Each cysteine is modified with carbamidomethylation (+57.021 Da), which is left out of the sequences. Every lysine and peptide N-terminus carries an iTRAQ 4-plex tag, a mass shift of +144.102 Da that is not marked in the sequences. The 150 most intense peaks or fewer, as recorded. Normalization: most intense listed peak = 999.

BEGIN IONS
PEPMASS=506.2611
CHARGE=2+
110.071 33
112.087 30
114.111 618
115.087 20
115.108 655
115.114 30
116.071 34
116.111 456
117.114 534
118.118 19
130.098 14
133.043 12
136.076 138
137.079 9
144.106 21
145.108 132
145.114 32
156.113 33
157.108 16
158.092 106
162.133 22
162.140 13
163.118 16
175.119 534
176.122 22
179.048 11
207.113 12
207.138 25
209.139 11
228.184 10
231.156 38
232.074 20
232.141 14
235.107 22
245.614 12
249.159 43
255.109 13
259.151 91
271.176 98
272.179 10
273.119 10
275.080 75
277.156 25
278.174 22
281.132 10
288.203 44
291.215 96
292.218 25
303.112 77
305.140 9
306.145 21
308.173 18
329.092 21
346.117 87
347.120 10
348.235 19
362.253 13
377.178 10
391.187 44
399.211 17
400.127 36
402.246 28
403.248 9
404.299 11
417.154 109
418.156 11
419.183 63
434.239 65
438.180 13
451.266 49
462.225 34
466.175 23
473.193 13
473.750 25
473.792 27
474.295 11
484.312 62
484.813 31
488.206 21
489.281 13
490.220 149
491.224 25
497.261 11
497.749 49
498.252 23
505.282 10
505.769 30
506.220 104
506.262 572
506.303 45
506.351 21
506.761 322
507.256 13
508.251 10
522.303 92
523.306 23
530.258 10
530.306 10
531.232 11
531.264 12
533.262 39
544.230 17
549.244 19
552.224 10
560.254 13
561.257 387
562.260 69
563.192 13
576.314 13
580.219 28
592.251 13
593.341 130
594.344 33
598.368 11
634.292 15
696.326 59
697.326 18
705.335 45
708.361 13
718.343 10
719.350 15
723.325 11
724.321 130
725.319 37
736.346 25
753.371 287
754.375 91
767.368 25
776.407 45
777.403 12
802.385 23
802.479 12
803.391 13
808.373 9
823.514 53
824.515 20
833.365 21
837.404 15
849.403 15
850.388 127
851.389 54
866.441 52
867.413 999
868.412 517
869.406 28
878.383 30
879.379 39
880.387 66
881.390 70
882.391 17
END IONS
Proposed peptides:
  NCAAYLR (prob. 99%)
PTMs: only the fixed ones
Precursor error: -1.3 ppm
Intensity explained: 63%
Bond coverage: 6 of 6
Protein match: Myosin-9 (Myh9, Q8VDD5)
Location: 815-821
Residues the ladder does not order: none
Peak assignments: y1 +R 175.119; y2 +L 288.203; y3 +Y 451.266; y4 +A 522.303; y5 +A 593.341; y6 +C 753.371; b1 +N 259.151; b2 +C 419.183; b3 +A 490.220; b4 +A 561.257; b5 +Y 724.321; b6 +L 837.404; y1-18 157.108; y1-17 158.092; y2-17 271.176; y3-17 434.239; y5-17 576.314; y6-17 736.346; b3-17 473.193; b4-17 544.230; a1 231.156; a2 391.187; a3 462.225; a4 533.262; a5 696.326; precursor-18^2+ 497.261; precursor-17^2+ 497.749; precursor^2+ 506.262; int. AY-28 207.113; int. CA 232.074; int. AY 235.107; int. YL-28 249.159; int. YL 277.156; int. CAA 303.112; int. AAY 306.145; int. CAAY 466.175; imm R-17 112.087; imm C(cam) 133.043; imm Y 136.076; tag ion 145.108; reporter 114.111; reporter 115.108; reporter 115.114; reporter 116.111; reporter 117.114; reporter 13C 118.118; imm Y 13C 137.079; y1 13C 176.122; y2-17 13C 272.179; b3 13C 491.224; precursor-17^2+ 13C 498.252; precursor^2+ 13C 506.761; y4 13C 523.306; b4 13C 562.260; y5 13C 594.344; a5 13C 697.326; b5 13C 725.319; y6 13C 754.375

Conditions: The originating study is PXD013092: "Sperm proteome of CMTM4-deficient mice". The sample originates from Mus musculus. Experimental condition: material: sperm; itraq mix: Cmtm4 knockout and wild type. Proteolysis was carried out with trypsin. For these measurements the instrument was Q Exactive.